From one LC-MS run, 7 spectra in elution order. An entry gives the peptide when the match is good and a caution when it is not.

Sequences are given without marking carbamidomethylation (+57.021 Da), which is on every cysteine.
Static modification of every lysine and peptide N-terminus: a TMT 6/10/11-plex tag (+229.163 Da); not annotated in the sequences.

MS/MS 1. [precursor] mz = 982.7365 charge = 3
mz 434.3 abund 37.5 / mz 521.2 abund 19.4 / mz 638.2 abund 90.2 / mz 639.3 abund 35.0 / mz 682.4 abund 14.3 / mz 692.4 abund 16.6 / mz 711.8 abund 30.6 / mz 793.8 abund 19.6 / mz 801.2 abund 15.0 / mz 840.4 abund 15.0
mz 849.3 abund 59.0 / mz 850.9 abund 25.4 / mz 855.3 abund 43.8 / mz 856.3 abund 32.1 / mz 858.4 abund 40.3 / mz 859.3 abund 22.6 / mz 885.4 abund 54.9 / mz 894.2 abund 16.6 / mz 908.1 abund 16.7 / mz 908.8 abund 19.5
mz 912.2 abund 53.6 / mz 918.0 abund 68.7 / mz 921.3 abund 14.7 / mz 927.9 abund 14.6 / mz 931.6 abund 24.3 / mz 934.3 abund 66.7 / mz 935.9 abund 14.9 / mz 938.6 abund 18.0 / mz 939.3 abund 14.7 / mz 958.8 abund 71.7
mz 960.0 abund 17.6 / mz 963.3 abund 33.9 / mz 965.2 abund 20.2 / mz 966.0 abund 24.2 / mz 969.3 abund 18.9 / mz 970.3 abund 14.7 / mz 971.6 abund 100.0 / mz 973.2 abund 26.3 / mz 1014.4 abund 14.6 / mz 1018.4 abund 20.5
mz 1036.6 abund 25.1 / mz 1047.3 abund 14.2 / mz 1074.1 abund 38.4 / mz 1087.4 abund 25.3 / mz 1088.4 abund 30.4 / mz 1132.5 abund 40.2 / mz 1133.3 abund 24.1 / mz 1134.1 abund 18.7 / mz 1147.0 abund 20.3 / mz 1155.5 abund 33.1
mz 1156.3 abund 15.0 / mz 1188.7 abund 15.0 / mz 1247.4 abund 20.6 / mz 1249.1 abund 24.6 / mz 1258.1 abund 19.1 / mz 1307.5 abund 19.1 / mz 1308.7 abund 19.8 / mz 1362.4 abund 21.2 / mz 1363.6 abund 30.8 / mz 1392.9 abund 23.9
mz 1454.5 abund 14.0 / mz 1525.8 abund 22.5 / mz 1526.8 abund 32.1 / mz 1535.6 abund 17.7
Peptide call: GAYGGGYGGYDDYNGYNDGYGFGSDR
Probability: 0.99
Annotation: {"434.3": "y4", "638.2": "y6 +GF", "801.2": "y7 +Y", "858.4": "y8 +G", "973.2": "y9 +D", "1087.4": "y10 +N", "1307.5": "y12 +GY", "711.8": "y13++ +N", "908.1": "y16++ +DDY", "1156.3": "y21++", "521.2": "b3 +GAY", "692.4": "b6 +GGG", "855.3": "b7 +Y", "912.2": "b8 +G", "969.3": "b9 +G", "1132.5": "b10 +Y", "1247.4": "b11 +D", "1362.4": "b12 +D", "1525.8": "b13 +Y", "849.3": "b15++ +NG", "921.3": "b16-H2O++", "639.3": "y6 M+1", "859.3": "y8 M+1", "970.3": "b9 M+1"}

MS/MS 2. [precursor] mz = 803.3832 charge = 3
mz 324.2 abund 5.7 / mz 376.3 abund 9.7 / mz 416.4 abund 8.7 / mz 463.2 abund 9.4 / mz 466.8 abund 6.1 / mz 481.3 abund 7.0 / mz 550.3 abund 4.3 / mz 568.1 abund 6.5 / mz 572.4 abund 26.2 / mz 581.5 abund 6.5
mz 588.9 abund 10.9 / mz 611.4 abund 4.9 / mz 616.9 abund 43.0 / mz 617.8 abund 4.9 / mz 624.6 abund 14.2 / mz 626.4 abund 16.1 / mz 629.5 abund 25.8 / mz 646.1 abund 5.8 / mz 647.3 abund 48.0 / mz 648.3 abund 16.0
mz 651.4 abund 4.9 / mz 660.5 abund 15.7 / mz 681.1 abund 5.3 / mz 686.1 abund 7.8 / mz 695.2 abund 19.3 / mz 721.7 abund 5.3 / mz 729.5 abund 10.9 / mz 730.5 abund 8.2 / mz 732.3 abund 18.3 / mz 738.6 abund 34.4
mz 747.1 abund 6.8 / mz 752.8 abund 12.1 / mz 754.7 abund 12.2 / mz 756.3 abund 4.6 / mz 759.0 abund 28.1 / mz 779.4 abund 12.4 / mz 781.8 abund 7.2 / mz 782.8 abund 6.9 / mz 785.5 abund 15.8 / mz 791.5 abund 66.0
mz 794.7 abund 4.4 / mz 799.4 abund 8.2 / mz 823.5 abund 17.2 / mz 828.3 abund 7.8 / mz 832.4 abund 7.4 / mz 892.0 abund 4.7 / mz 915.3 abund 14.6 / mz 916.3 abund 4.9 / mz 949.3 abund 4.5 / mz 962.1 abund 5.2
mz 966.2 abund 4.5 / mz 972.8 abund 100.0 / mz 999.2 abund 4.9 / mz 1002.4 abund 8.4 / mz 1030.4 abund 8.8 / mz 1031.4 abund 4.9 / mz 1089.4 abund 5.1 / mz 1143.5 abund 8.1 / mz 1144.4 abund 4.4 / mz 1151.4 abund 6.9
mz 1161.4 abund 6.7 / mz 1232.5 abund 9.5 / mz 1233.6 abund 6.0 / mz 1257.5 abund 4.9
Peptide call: DAPIS(ph)PASIASSSST(ph)PSSK
Probability: 0.65
Runners-up: DAPIS(ph)PASIASSSS(ph)TPSSK (prob. 0.20); DAPIS(ph)PASIASSS(ph)STPSSK (prob. 0.10)
Same sequence; the site is what is uncertain.
Annotation (top candidate): {"376.3": "y1 +K", "463.2": "y2 +S", "550.3": "y3 +S", "647.3": "y4 +P", "324.2": "y4++", "828.3": "y5 +T(ph)", "915.3": "y6 +S", "1002.4": "y7 +S", "1089.4": "y8 +S", "588.9": "y9++ +S", "624.6": "y10++ +A", "892.0": "y15++", "416.4": "b2 +DA", "626.4": "b4 +PI", "1161.4": "b9", "1232.5": "b10 +A", "616.9": "b10++", "660.5": "b11++ +S", "799.4": "y14-H2O++", "1030.4": "b8-H2O", "1143.5": "b9-H2O", "572.4": "b9-H2O++", "611.4": "b11-H3PO4++", "651.4": "b11-H2O++", "738.6": "b13-H2O++", "781.8": "b14-H2O++", "832.4": "b15-H3PO4++", "648.3": "y4 M+1", "916.3": "y6 M+1", "1031.4": "b8-H2O M+1", "1144.4": "b9-H2O M+1", "1233.6": "b10 M+1"}

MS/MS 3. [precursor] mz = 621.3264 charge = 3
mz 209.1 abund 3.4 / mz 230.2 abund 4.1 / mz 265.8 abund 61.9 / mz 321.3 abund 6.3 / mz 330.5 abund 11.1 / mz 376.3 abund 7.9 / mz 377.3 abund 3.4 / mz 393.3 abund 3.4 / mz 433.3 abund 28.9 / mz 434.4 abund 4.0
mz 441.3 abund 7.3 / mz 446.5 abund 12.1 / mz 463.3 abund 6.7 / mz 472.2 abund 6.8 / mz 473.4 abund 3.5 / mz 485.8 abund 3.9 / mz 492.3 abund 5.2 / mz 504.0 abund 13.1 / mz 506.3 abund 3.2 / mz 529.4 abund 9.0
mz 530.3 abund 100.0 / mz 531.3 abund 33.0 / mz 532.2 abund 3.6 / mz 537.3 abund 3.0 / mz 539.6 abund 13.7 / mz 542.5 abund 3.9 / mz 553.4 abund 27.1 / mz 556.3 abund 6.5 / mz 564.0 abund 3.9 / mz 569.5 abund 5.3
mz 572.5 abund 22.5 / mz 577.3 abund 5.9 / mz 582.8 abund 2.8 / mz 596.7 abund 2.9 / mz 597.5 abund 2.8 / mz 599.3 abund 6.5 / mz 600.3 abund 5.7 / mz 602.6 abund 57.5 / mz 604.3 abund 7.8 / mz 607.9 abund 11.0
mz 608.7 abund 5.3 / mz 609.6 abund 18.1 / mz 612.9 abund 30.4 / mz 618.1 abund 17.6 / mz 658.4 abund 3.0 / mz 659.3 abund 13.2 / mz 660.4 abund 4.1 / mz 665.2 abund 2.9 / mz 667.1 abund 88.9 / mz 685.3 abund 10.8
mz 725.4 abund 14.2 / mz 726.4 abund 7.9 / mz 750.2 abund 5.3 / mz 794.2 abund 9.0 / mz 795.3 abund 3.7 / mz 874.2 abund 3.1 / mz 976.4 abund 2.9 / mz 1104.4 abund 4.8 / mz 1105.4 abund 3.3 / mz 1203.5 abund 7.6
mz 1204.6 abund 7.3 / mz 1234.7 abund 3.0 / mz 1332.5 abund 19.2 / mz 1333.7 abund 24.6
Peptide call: LEGPVS(ph)PDVEPGK
Probability: 0.99
Annotation: {"376.3": "y1 +K", "433.3": "y2 +G", "530.3": "y3 +P", "265.8": "y3++", "659.3": "y4 +E", "485.8": "y7++ +PDV", "569.5": "y8++ +S(ph)", "1333.7": "y10 +PV", "472.2": "b2 +LE", "529.4": "b3 +G", "725.4": "b5 +PV", "1104.4": "b8 +S(ph)PD", "1203.5": "b9 +V", "602.6": "b9++", "1332.5": "b10 +E", "446.5": "b7-H3PO4++", "504.0": "b8-H3PO4++", "553.4": "b9-H3PO4++", "1234.7": "b10-H3PO4", "667.1": "b10++ or y10++", "434.4": "y2 M+1", "531.3": "y3 M+1", "660.4": "y4 M+1", "726.4": "b5 M+1", "1105.4": "b8 M+1", "1204.6": "b9 M+1"}

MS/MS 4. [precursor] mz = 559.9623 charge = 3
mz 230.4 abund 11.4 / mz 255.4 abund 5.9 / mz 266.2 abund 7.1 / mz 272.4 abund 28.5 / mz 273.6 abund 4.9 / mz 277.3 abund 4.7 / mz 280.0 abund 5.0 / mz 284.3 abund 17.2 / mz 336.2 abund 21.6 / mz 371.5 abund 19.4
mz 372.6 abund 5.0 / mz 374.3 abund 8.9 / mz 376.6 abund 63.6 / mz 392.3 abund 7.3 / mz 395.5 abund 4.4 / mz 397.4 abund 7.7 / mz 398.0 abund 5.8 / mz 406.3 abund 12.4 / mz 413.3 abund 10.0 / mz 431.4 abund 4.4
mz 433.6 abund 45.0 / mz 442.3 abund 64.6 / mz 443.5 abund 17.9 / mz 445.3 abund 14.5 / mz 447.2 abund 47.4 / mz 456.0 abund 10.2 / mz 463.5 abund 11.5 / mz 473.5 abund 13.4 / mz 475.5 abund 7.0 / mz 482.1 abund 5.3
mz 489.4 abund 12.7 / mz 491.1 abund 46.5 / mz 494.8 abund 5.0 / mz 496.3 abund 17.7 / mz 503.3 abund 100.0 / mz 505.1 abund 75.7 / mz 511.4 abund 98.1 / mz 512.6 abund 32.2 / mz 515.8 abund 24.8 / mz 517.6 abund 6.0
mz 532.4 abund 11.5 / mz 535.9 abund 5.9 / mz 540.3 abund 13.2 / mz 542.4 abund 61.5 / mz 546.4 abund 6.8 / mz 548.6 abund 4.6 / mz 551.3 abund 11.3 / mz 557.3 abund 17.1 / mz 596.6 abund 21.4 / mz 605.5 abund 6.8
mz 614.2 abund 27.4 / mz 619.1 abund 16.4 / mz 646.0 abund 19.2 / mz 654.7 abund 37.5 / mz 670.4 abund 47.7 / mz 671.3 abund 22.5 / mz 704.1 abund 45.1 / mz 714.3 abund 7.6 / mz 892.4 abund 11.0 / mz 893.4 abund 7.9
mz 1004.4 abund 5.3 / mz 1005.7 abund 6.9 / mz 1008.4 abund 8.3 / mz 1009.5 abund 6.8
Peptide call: no reliable match

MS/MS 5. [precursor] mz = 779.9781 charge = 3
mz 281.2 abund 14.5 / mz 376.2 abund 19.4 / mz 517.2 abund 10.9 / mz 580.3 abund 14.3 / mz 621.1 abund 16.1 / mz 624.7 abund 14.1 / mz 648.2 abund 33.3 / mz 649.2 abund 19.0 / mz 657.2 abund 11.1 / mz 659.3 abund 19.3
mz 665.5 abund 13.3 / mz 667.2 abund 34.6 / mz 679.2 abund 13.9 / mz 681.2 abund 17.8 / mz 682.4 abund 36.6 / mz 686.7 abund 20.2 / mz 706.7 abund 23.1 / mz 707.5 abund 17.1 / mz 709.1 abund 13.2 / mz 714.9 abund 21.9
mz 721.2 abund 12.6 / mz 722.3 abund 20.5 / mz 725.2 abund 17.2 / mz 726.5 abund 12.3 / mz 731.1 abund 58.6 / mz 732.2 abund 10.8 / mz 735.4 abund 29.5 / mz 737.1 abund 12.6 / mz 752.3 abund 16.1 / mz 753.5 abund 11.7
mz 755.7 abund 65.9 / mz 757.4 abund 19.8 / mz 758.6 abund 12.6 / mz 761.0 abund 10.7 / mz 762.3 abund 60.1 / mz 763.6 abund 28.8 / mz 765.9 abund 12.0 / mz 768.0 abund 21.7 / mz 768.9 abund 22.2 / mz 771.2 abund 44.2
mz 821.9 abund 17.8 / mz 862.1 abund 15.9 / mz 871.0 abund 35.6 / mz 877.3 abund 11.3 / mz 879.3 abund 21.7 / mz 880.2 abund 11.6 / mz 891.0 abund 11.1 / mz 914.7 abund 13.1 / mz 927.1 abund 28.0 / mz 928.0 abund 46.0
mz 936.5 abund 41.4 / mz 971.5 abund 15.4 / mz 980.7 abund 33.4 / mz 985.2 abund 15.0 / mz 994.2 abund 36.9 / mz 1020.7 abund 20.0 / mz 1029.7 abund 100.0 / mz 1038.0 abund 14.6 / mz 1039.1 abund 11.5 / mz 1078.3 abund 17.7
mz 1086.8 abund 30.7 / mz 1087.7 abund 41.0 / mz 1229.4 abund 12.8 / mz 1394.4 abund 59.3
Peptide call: MGVMSS(ph)PTENS(ph)FTLDADF
Probability: 0.75
Runners-up: MGVMSS(ph)PT(ph)ENSFTLDADF (prob. 0.05)
Same sequence; the site is what is uncertain.
Annotation (top candidate): {"281.2": "y2 +DF", "580.3": "y5 +LDA", "681.2": "y6 +T", "517.2": "b3 +MGV", "648.2": "b4 +M", "735.4": "b5 +S", "1229.4": "b9", "755.7": "b11++ +NS(ph)", "936.5": "b14++ +FTL", "994.2": "b15++ +D", "1029.7": "b16++ +A", "1086.8": "b17++ +D", "871.0": "b13-H2O++", "980.7": "b16-H3PO4++", "1020.7": "b16-H2O++", "1038.0": "b17-H3PO4++"}

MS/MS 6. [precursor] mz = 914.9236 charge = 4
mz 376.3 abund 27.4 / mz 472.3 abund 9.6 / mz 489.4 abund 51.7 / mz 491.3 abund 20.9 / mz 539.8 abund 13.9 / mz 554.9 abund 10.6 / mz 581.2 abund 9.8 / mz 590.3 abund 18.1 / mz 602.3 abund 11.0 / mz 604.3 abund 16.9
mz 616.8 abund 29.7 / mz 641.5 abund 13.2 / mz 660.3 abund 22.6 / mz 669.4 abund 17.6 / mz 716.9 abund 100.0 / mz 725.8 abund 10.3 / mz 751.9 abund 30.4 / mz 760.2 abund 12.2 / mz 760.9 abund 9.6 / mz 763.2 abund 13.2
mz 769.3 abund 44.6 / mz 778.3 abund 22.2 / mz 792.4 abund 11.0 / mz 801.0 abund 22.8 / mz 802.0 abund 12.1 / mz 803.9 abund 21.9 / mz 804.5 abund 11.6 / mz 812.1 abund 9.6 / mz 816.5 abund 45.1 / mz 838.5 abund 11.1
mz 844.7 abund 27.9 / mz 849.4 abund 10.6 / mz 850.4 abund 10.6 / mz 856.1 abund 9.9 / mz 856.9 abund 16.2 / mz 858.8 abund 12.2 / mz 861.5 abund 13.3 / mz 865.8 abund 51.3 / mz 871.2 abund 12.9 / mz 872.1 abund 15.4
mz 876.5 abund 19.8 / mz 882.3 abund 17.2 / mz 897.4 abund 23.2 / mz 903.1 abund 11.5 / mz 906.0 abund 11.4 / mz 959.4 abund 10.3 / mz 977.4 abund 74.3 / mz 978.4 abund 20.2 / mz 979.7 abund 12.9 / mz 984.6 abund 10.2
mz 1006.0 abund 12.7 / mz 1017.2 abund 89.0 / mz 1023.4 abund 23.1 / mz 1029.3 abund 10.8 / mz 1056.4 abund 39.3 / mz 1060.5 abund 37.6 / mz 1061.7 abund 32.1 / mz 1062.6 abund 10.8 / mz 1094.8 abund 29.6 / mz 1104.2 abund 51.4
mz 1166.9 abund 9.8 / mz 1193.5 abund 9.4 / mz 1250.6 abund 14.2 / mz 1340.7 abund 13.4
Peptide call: DSMTVSEVTASISS(ph)PSEEDASEMPEFLDK
Probability: 0.40
Runners-up: DSMTVSEVTASISSPS(ph)EEDASEMPEFLDK (prob. 0.25); DSMTVSEVTASISSPSEEDAS(ph)EMPEFLDK (prob. 0.10); DSMTVSEVTASIS(ph)SPSEEDASEMPEFLDK (prob. 0.05)
Same sequence; the site is what is uncertain.
Annotation (top candidate): {"376.3": "y1 +K", "491.3": "y2 +D", "604.3": "y3 +L", "489.4": "y6++ +PEF", "554.9": "y7++ +M", "1060.5": "y16++", "1104.2": "y17++ +S", "1250.6": "b10", "1166.9": "b20++", "1340.7": "b23++ +SEM", "803.9": "b14-H3PO4++", "977.4": "y6 or y15++"}

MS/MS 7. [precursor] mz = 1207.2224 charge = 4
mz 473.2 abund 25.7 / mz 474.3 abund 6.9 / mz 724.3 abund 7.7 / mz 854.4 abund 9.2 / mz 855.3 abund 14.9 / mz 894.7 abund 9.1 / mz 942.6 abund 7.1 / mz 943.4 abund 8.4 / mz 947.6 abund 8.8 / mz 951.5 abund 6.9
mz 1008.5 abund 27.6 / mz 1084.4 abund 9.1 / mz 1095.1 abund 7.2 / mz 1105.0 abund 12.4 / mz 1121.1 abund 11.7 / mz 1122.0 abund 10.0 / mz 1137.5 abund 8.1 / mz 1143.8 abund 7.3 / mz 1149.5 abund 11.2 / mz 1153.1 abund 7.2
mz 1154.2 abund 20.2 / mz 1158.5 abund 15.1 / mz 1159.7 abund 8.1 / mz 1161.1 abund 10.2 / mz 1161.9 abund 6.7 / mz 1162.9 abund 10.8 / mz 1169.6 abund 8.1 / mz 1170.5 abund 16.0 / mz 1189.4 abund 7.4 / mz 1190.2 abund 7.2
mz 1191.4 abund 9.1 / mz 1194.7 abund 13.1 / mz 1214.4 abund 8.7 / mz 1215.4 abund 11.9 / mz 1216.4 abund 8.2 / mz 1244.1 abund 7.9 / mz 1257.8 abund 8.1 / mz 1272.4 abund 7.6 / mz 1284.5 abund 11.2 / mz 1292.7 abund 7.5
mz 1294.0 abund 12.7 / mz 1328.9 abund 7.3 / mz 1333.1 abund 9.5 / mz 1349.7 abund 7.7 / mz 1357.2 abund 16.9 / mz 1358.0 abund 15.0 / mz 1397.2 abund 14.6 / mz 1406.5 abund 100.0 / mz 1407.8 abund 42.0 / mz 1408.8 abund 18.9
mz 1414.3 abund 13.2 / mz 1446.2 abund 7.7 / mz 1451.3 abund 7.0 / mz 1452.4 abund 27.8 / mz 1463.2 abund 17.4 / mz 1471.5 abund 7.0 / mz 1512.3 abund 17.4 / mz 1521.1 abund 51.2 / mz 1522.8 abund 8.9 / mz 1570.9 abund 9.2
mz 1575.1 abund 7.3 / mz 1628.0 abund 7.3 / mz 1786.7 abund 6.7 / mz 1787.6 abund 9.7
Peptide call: not identified

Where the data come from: Organism(s): Homo sapiens. Sample conditions: strain: HEK293T; material: cells; extract: phosphopeptide enrichment (Fe-NTA); fraction: 4. Enzyme used for proteolysis: trypsin. Run on Orbitrap Fusion Lumos, fragmented with CID. Fragment tolerance: 0.5 m/z.